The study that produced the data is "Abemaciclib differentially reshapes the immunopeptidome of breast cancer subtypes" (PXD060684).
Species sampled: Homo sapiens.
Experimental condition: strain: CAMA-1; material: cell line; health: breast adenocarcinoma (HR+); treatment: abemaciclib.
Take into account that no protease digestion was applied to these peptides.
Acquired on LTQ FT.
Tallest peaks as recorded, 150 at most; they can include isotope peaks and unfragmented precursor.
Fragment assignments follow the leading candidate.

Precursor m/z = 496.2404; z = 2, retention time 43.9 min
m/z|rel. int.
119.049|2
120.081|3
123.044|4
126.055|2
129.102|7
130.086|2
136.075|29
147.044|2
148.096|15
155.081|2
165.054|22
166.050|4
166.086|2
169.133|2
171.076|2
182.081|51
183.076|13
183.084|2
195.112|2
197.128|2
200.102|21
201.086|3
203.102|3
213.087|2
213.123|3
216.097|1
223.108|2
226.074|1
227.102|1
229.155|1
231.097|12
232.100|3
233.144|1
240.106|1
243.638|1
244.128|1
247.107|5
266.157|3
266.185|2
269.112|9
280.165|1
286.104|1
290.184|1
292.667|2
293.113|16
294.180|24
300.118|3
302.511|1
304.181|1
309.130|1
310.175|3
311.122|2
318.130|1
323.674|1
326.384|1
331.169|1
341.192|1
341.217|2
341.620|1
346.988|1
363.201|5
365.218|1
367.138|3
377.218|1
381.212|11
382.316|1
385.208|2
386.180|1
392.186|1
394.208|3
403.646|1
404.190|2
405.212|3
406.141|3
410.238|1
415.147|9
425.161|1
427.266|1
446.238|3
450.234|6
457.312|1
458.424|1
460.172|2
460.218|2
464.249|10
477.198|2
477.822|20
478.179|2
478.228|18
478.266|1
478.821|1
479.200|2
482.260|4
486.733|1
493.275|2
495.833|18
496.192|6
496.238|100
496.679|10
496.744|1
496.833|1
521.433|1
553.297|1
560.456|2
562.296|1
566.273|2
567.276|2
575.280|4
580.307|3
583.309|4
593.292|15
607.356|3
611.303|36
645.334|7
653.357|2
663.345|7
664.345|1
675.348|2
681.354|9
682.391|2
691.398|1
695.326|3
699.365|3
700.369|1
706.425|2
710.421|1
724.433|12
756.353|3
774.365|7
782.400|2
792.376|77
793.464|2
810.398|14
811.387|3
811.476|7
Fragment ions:
m/z 136.075: imm(Y)
m/z 182.081: y1
m/z 183.076: b2-NH3
m/z 183.084: y1 M+1
m/z 200.102: b2
m/z 293.113: y2-H2O
m/z 294.180: int. PPV
m/z 300.118: int. STE-H2O
m/z 311.122: y2
m/z 318.130: int. STE
m/z 381.212: int. PPVS
m/z 385.208: int. PVST
m/z 394.208: b4
m/z 482.260: int. PPVST
m/z 493.275: b5
m/z 496.238: p 2+
m/z 496.744: p 2+ M+1
m/z 562.296: b6-H2O
m/z 580.307: b6
m/z 611.303: int. PPVSTE
m/z 653.357: a7
m/z 663.345: b7-H2O
m/z 664.345: b7-H2O M+1
m/z 681.354: b7
m/z 695.326: y6
m/z 774.365: y7-H2O
m/z 782.400: a8
m/z 792.376: y7
m/z 810.398: b8
Suggested sequence: AQPPVSTEY
Confidence: near certain, 99%
Mods: none | Molecular formula: C44H66N10O16 | Monoisotopic mass: 990.4658 Da | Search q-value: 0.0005 | From protein: Selenocysteine insertion sequence-binding protein 2-like (SECISBP2L, Q93073) | Observed mass: 990.466 Da | Residues whose order the peaks leave open: A1-Q2